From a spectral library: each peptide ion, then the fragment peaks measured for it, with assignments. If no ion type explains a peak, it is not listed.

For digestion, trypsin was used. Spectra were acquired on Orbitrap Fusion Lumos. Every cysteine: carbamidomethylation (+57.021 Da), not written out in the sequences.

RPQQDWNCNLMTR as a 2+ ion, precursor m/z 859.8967
157.1082[1.9] y1-H2O, 175.1189[5.5] y1, 237.1341[2.1] b2-NH3, 254.1614[1.3] b2, 259.1408[2.2] y2-NH3
390.1792[1.4] y3-NH3, 463.2229[1.3] b7++, 543.2347[1.3] b8++, 608.2799[4.1] b5-NH3, 625.3041[11.3] b5
656.7966[1.5] b10++, 794.3644[1.9] y6, 811.3880[2.1] b6, 850.8914[6.9] prec-H2O++, 851.3837[25.6] prec-NH3++
891.3807[1.6] y7-NH3, 908.4006[3.2] y7, 925.4229[2.8] b7, 1068.4282[1.6] b8-NH3, 1085.4570[2.1] b8
1094.4867[15.9] y8, 1182.4769[3.1] b9-NH3, 1199.4961[6.2] b9, 1209.5035[2.2] y9, 1284.5874[3.1] a10
1312.5656[1.6] b10, 1337.5879[2.3] y10, 1448.6022[1.3] y11-NH3, 1465.6367[2.6] y11, 1545.6763[1.5] y12-NH3
1562.6846[8.1] y12, 1718.7852[100.0] prec
Confidence: 99%

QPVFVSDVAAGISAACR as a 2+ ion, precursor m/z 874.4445
175.1188[25.0] y1, 201.1225[15.3] IS internal, 208.1082[32.8] b2-H2O, 226.1190[17.8] b2, 242.1500[12.8] VAA internal
308.1607[18.2] b3-NH3, 325.1877[18.9] b3, 455.2303[12.9] b4-NH3, 734.3666[23.3] y7, 805.3989[23.6] y8
865.4265[39.5] prec-H2O++, 876.4301[25.6] y9, 975.5004[49.2] y10, 1090.5303[33.8] y11, 1166.6218[18.7] b12-H2O
1177.5548[100.0] y12, 1258.6045[17.8] y13-H2O, 1276.6184[49.6] y13, 1423.6741[37.4] y14
Confidence: 99%

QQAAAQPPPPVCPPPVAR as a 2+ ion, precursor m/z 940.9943
175.1186[2.2] y1, 239.1136[4.1] b2-H2O, 240.0972[5.3] b2-NH3, 257.1246[3.0] b2, 271.1389[1.8] QAA internal
310.1508[3.3] b3-H2O, 311.1350[14.3] b3-NH3, 328.1622[3.4] b3, 381.1888[4.5] b4-H2O, 382.1728[7.4] b4-NH3
391.2345[1.9] PPPV internal, 399.2039[2.0] b4, 452.2249[3.7] b5-H2O, 453.2112[4.3] b5-NH3, 470.2324[1.5] b5
580.2800[2.7] b6-H2O, 619.3555[3.4] y6-NH3, 636.3801[9.0] y6, 648.3201[2.3] PPPPVC internal, 796.4124[5.7] y7
992.5347[4.3] y9, 1072.5549[5.4] y10-NH3, 1089.5760[33.6] y10, 1186.6416[33.6] y11, 1266.6687[6.1] y12-NH3
1283.6921[100.0] y12, 1394.7189[3.0] y13-NH3, 1411.7550[4.1] y13, 1482.7905[3.8] y14, 1553.8320[3.2] y15
Confidence: 99%

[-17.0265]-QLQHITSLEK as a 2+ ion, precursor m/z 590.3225
129.1016[17.7] y1-H2O, 130.0858[14.7] y1-NH3, 147.1122[22.7] y1, 197.1279[6.6] a2, 225.1232[4.3] b2
251.1502[4.6] HI internal, 258.1447[19.5] y2-H2O, 276.1555[13.1] y2, 353.1822[5.7] b3, 462.2458[23.0] a4
476.2726[10.7] y4, 490.2411[45.8] b4, 575.3304[15.0] a5, 577.3196[32.1] y5, 603.3241[27.9] b5
686.3654[7.0] b6-H2O, 690.4042[27.4] y6, 704.3729[14.6] b6, 773.3945[28.5] b7-H2O, 791.4060[17.9] b7
827.4633[47.9] y7, 886.4781[21.7] b8-H2O, 1033.5347[13.5] b9, 1179.6382[100.0] prec
Confidence: 99%

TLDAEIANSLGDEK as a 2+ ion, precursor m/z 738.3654
129.1021[8.2] y1-H2O, 147.1123[6.8] y1, 159.0763[5.7] DA-CO internal, 187.0712[10.6] DA internal, 187.1439[100.0] a2
201.0869[4.9] AE internal, 215.1389[28.2] b2, 229.1185[5.1] LD internal, 258.1451[10.3] y2-H2O, 276.1560[14.5] y2
316.1149[19.2] DAE internal, 330.1667[29.9] b3, 383.1930[5.1] b4-H2O, 391.1835[6.6] y3, 401.2043[9.5] b4
429.1989[8.5] LDAE internal, 448.2045[28.5] y4, 512.2361[9.4] b5-H2O, 530.2466[7.9] b5, 561.2888[18.4] y5
648.3212[25.7] y6, 745.3413[6.2] y7-NH3, 762.3632[28.8] y7, 816.3802[8.0] y8-NH3, 833.4009[59.8] y8
946.4840[42.0] y9, 1057.5170[7.2] y10-H2O, 1075.5283[22.8] y10, 1146.5637[20.5] y11, 1244.5725[7.7] y12-NH3
1261.5930[47.4] y12
Confidence: 99%